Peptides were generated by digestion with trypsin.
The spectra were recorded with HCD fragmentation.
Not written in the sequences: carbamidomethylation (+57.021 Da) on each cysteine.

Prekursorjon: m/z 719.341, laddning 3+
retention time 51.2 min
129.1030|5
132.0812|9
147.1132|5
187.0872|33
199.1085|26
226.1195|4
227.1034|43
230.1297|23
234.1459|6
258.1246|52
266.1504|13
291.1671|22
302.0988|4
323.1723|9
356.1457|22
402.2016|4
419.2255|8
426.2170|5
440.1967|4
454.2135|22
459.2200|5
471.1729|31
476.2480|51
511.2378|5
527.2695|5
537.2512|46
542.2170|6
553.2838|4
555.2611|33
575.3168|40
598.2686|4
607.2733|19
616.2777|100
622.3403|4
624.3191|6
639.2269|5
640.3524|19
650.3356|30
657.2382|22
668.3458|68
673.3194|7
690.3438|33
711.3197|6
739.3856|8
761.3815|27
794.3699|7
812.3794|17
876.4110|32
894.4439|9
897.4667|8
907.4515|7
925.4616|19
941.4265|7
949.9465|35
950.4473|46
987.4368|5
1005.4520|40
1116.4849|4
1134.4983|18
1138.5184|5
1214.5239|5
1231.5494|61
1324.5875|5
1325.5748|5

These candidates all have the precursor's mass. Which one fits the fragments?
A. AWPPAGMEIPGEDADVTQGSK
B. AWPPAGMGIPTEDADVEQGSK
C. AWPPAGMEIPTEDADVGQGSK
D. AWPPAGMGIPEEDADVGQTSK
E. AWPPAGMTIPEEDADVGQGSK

E, sequence AWPPAGMTIPEEDADVGQGSK. Matches among the b and y ions: 7 for A, 7 for B, 13 for C, 5 for D and 17 for E.

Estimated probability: 99%
Explained peaks: 147.1132 y1, 234.1459 y2, 291.1671 y3, 419.2255 y4, 476.2480 y5, 575.3168 y6, 690.3438 y7, 761.3815 y8, 876.4110 y9, 1005.4520 y10, 1134.4983 y11, 1231.5494 y12, 616.2777 y12²⁺, 949.9465 y19²⁺, 258.1246 b2, 812.3794 b8, 925.4616 b9, 129.1030 y1-H2O, 402.2016 y4-NH3, 459.2200 y5-NH3, 673.3194 y7-NH3, 987.4368 y10-H2O, 1116.4849 y11-H2O, 1214.5239 y12-NH3, 607.2733 y12-H2O²⁺, 941.4265 y19-NH3²⁺, 794.3699 b8-H2O, 907.4515 b9-H2O, 230.1297 a2, 897.4667 a9, 199.1085 PE-CO internal, 226.1195 PAG internal, 227.1034 PE internal, 266.1504 PPA internal, 302.0988 DAD internal, 323.1723 PPAG internal, 356.1457 PEE internal, 454.2135 PPAGM internal, 471.1729 PEED internal, 555.2611 PPAGMT internal, 657.2382 PEEDAD internal, 950.4473 y19²⁺ iso1